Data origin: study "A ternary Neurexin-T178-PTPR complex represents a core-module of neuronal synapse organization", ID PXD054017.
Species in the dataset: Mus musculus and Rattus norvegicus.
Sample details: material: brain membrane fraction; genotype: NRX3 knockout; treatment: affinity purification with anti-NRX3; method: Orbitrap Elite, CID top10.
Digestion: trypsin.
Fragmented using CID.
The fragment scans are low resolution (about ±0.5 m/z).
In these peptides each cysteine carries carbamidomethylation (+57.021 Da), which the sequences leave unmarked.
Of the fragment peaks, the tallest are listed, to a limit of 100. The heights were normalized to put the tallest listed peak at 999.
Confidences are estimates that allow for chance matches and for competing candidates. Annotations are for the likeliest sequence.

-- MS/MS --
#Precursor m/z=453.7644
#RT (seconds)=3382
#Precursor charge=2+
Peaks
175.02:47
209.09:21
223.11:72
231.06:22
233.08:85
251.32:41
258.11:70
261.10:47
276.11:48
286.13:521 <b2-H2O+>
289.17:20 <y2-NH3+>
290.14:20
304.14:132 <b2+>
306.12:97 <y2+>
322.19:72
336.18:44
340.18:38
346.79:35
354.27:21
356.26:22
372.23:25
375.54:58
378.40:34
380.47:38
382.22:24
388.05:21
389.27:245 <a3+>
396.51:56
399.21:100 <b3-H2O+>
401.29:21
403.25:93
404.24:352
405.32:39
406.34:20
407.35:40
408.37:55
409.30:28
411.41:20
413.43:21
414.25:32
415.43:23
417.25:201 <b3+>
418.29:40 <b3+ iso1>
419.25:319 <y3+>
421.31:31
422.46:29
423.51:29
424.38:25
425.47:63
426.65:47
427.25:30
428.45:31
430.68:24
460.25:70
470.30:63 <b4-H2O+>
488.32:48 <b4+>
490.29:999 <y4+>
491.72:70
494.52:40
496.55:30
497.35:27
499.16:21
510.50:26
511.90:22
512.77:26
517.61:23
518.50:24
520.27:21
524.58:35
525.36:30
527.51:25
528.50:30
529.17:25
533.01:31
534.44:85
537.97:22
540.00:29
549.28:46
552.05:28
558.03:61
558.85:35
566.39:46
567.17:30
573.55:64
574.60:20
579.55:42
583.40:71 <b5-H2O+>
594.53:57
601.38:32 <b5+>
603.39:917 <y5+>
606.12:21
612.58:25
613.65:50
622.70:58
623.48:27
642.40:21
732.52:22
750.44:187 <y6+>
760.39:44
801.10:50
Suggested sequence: K[Formyl]FLALMR
How sure: 0.85
Cleavages seen: 5 of 6
Order not shown by the fragments: M6-R7